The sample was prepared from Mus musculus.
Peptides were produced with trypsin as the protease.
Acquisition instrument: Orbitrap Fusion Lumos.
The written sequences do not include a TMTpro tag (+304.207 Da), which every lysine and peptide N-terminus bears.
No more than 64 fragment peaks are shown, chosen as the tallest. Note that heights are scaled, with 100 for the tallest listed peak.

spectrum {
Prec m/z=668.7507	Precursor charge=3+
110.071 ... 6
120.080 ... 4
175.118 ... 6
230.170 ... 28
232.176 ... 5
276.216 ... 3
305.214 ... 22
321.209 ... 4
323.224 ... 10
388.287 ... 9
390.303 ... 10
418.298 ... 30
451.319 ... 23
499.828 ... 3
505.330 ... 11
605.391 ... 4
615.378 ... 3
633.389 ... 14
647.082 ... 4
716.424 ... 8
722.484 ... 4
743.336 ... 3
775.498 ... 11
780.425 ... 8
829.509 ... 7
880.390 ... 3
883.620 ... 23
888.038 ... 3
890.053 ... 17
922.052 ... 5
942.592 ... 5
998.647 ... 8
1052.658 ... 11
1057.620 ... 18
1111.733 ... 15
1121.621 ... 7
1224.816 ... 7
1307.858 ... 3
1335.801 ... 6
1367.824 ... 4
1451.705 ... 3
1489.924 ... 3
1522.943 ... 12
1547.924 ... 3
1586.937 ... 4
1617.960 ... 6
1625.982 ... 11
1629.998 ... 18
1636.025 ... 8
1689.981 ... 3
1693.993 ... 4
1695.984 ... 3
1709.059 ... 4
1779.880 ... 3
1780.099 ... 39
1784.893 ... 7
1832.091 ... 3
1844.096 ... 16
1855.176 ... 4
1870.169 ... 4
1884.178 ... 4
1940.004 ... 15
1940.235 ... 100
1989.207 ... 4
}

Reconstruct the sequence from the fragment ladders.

The uncharged mass of the precursor at m/z 668.7507 (3+) is 2003.230 Da.

y ladder (C-terminus first), start = water + proton (19.018):
y1 451.319: +432.301 = K(+304.21)
y2 883.620: +432.301 = K(+304.21)
y3 998.647: +115.027 = D
y4 1111.733: +113.086 = L/I
y5 1224.816: +113.083 = L/I
y 1586.937: +362.121 = a gap that this step does not resolve
Last y ion to whole peptide (MH+): 417.30 = L/I with the terminal +304.21

b ladder, read from the N-terminal end, beginning with a proton (1.007):
b1 418.298: +417.291 = L/I with the terminal +304.21
b2 505.330: +87.032 = S
b3 633.389: +128.059 = Q
b4 780.425: +147.036 = M(+15.99)
b 1121.621: +341.196 = a gap that this step does not resolve
What remains between the final b ion and the whole peptide (MH+, less water)? 864.61 = tentatively K(+304.21) + K(+304.21)

With a calculated mass of 2003.227 Da, LSQM[+15.9949]ILDKK is the matched peptide. Note that the steps do not separate L from I.

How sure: firm, 99%
Ions assigned:
418.298 b(1)
451.319 y(1)
883.620 y(2)
305.214 cleaved tag
1057.620 b(7)-CH4SO
1111.733 y(4)
633.389 b(3)
1522.943 y(8)-CH4SO
505.330 b(2)
390.303 a(1)
998.647 y(3)
716.424 b(4)-CH4SO
780.425 b(4)
829.509 b(5)-CH4SO
1224.816 y(5)
1121.621 b(7)
942.592 b(6)-CH4SO
1586.937 y(8)
605.391 a(3)
499.828 y(3)++
1489.924 b(8)-CH4SO
1307.858 y(6)-CH4SO
615.378 b(3)-H2O